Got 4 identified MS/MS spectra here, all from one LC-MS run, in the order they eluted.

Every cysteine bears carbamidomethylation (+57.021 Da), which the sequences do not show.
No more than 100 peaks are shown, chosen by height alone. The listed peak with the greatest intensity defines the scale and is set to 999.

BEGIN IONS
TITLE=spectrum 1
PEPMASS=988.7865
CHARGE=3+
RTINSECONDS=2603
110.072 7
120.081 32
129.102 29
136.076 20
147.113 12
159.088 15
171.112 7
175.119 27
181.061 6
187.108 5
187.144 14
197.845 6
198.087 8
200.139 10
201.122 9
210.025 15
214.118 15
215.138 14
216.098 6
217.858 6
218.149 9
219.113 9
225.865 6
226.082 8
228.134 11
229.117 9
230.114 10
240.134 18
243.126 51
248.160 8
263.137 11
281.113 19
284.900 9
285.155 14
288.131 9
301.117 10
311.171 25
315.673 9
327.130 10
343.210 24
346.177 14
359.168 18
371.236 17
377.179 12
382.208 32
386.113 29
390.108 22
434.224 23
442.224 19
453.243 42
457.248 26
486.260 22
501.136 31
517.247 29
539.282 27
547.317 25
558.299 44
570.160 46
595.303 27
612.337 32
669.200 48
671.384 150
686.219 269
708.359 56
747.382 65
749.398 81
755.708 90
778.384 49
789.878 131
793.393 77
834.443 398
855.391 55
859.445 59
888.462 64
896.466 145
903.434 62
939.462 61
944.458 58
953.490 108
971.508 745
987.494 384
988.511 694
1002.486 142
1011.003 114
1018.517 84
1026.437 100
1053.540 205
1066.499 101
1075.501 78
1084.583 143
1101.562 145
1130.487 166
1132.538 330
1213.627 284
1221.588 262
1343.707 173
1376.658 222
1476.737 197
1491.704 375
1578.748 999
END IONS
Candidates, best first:
#1 QNCDNALEDVNISDYEIHYITNPAR [99%]
Formula: C125H190N36O46S
Calculated mass: 2963.3356 Da
Interpreted peaks:
y1: 175.12
y3: 343.21
y4: 457.25
y5: 558.30
y6: 671.38
y7: 834.44
y8: 971.51
y8^2: 486.26
y9: 1084.58
y10: 1213.63
y12: 1491.70
y13: 1578.75
y13^2: 789.88
y15^2: 903.43
y8-18: 953.49
y16-17^2: 944.46
y18-17^2: 1066.50
b2-17: 226.08
b3-17: 386.11
b4-17: 501.14
b6-17: 686.22
internal IT-28: 187.14
internal TN-18: 198.09
internal NI-28: 200.14
internal IS: 201.12
internal VN: 214.12
internal IT: 215.14
internal TN: 216.10
internal NI: 228.13
internal NCD: 390.11
internal DVNI: 442.22
immonium H: 110.07
immonium Y: 136.08

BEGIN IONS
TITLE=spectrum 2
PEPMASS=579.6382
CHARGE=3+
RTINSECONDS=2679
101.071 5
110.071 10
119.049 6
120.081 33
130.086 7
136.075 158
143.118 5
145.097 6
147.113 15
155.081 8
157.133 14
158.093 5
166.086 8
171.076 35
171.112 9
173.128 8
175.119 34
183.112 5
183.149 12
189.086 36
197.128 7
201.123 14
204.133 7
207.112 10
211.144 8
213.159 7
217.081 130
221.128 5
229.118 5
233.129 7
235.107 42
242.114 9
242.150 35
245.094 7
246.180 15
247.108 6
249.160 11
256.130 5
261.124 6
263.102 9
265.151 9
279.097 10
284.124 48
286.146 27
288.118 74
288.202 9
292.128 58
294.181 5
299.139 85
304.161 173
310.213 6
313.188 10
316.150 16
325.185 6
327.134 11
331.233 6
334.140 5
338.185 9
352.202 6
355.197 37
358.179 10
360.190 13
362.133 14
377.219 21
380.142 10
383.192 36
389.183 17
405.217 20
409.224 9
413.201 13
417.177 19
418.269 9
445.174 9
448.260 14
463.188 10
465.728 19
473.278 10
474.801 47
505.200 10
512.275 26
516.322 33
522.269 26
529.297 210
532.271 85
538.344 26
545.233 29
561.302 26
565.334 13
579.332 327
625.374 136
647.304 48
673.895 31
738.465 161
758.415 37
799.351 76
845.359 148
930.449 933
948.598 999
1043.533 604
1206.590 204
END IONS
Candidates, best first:
#1 YYDTVM(ox)PLLSHILR [90%]
Formula: C80H125N19O22S
Calculated mass: 1735.8967 Da
Interpreted peaks:
y1: 175.12
y2: 288.20
y4: 538.34
y5: 625.37
y5^2: 313.19
y6: 738.47
y8: 948.60
y8^2: 474.80
b2: 327.13
y1-17: 158.09
a2: 299.14
internal DTV: 316.15
internal M(ox)PL: 358.18
internal YDT-18: 362.13
internal YDT: 380.14
internal DTVM(ox): 463.19
immonium H: 110.07
immonium Y: 136.08

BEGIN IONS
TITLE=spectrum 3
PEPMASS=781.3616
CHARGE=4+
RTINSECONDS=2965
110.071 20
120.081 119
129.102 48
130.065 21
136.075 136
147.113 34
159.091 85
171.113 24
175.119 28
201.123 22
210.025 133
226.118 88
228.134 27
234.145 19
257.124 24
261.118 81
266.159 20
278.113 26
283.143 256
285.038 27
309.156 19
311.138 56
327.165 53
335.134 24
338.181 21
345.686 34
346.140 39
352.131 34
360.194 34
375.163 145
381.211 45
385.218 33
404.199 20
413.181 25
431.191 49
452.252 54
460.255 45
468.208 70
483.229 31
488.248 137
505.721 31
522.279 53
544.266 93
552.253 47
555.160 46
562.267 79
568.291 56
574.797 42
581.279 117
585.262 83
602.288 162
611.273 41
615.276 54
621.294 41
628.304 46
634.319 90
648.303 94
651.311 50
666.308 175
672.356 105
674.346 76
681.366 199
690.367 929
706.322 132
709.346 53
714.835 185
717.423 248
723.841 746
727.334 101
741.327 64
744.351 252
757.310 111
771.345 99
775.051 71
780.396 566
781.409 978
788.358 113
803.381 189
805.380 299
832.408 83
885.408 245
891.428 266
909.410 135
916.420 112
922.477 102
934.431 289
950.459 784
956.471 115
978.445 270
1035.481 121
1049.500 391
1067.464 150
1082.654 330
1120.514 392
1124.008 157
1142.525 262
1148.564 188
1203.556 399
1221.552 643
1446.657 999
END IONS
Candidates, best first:
#1 FYPYNINWNYGMLPQTWEDPAHTHK [90%]
Formula: C147H196N36O39S
Calculated mass: 3121.4181 Da
Interpreted peaks:
y1: 147.11
y3: 385.22
y4: 522.28
y6: 690.37
y6^2: 345.69
y7: 805.38
y8: 934.43
y9: 1120.51
y10: 1221.55
y10^2: 611.27
y12: 1446.66
y12^2: 723.84
b2: 311.14
y1-18: 129.10
y2-18: 266.16
y6-18: 672.36
y7-17: 788.36
y8-18: 916.42
y9-17^2: 552.25
y10-18: 1203.56
y10-18^2: 602.29
y11-18^2: 666.31
y12-18^2: 714.84
a2: 283.14
internal PQ: 226.12
internal NI: 228.13
internal YN: 278.11
internal PQT-18: 309.16
internal PQT: 327.17
internal NYG: 335.13
internal YGM: 352.13
internal PYN: 375.16
internal PYNI: 488.25
internal PQTWED: 757.31
immonium H: 110.07
immonium F: 120.08
immonium Y: 136.08
immonium W: 159.09

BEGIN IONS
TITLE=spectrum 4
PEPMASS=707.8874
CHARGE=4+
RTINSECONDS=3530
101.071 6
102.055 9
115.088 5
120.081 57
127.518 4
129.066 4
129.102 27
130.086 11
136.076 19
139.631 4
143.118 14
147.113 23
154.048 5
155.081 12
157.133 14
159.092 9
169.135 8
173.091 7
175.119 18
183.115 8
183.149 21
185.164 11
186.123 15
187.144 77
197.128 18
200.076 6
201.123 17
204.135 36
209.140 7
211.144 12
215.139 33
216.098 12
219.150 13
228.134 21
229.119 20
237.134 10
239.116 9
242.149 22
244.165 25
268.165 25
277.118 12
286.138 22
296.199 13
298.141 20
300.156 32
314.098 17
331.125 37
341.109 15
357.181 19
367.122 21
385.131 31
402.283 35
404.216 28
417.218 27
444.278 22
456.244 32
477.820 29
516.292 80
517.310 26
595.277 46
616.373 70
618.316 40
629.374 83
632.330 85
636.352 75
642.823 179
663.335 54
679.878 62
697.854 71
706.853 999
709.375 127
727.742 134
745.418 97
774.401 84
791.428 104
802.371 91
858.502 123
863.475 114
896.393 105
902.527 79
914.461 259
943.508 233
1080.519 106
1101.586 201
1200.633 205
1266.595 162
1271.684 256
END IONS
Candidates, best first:
#1 TIMKPIFAEQIDAVAVQDLLDDVRK [90%]
Formula: C126H210N32O39S
Calculated mass: 2827.5154 Da
Interpreted peaks:
y1: 147.11
y3: 402.28
y4: 517.31
y5: 632.33
y6: 745.42
y7: 858.50
y9: 1101.59
y11: 1271.68
y11^2: 636.35
b2: 215.14
b8: 902.53
b9^2: 516.29
y1-18: 129.10
y1-17: 130.09
b2-18: 197.13
a2: 187.14
parent^3: 943.51
internal AVA: 242.15
internal DAV: 286.14
internal IDA: 300.16
internal VQDL: 456.24
immonium Q: 101.07
immonium E: 102.06
immonium F: 120.08

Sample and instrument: Origin (species): Polytomella sp. SAG 198.80. Recorded for this sample: strain: SAG 198.80; material: cells; medium: HBP medium with butyrate (1 gC/L); time: exponential growth phase. enzyme=trypsin. Instrument of acquisition: Q Exactive HF.